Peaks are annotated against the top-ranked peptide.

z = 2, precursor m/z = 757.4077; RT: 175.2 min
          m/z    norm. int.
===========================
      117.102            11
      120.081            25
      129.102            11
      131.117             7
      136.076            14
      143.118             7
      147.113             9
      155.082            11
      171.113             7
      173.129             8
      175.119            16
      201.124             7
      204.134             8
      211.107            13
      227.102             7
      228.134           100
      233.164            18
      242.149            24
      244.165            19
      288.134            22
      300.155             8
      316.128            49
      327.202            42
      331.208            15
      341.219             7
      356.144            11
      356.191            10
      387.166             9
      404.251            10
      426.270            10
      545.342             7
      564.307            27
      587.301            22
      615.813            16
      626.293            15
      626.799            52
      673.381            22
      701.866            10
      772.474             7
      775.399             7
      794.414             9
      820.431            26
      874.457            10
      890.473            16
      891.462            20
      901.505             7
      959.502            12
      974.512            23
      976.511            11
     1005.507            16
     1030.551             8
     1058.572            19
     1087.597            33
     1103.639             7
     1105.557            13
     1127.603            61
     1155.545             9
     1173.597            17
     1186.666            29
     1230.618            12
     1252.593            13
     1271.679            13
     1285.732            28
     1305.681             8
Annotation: y7 820.431 | Imm-F 120.081 | y11++ 587.301 | y8 891.462 | y11 1173.597 | y9 1005.507 | y12++ 615.813 | y1 175.119 | y3 331.208 | y12 1230.618 | b2 171.113 | b4 341.219 | a2 143.118
Match: LGLGPANAFNLDGVR
Posterior probability: 99%
Modified residues: none
Chemical formula: C67H108N20O20
Calculated mass: 1512.8049 Da
Precursor error: -2.7 ppm
Matched intensity: 19%
Cleavages seen: 8 of 14

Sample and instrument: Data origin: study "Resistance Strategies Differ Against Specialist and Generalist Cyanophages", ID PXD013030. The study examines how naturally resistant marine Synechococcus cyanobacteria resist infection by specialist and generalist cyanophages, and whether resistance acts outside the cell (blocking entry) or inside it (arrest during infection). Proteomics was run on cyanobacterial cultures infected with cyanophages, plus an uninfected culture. Recorded for this sample: organism: Synechococcus; treatment: cyanophage infection. Proteolytic enzyme: trypsin. Instrument: Q Exactive; fragmentation: HCD.